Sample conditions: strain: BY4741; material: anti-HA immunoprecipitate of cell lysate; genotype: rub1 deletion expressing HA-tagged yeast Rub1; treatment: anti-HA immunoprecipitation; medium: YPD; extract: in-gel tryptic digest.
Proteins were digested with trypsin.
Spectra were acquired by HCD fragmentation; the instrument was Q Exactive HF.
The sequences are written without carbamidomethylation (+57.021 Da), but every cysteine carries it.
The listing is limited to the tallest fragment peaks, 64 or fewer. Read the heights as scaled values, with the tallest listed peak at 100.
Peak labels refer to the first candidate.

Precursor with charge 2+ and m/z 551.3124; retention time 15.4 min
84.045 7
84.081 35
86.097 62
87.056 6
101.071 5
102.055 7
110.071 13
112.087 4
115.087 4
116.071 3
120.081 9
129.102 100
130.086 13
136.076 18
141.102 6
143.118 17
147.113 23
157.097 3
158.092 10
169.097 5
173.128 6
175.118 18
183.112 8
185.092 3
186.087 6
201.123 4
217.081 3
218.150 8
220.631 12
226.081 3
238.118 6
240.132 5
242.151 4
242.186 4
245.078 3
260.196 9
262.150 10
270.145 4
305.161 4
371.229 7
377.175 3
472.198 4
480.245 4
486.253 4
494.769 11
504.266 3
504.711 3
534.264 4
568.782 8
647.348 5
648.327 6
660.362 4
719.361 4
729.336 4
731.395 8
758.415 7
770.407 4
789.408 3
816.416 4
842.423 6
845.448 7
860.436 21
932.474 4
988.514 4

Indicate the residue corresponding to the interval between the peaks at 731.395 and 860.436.
Between the peaks lies a gap of 129.041, matching glutamate (E), for which the residue mass is 129.043.

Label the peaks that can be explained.
  147.113 y1 +K
  260.196 y2 +L
  504.266 y4 +DE
  731.395 y6 +NL
  860.436 y7 +E
  494.769 y8(2+) +K
  242.186 b2 +IK
  371.229 b3 +E
  842.423 b7
  129.102 y1-H2O
  130.086 y1-NH3
  486.253 y4-H2O
  84.045 imm(E-H2O)
  84.081 imm(K-NH3)
  86.097 imm(L/I)
  87.056 imm(N)
  102.055 imm(E)

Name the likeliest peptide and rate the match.
IKENLDELK
Match probability: 99%

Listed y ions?
y1, y2, y4, y6, y7 and y8.

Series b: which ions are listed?
b2, b3 and b7.

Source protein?
Sulfite reductase [NADPH] flavoprotein component (MET10, P39692), residues 966 to 974.

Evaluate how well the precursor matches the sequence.
m/z calculated: 551.3111. Resulting error: +2.3 ppm.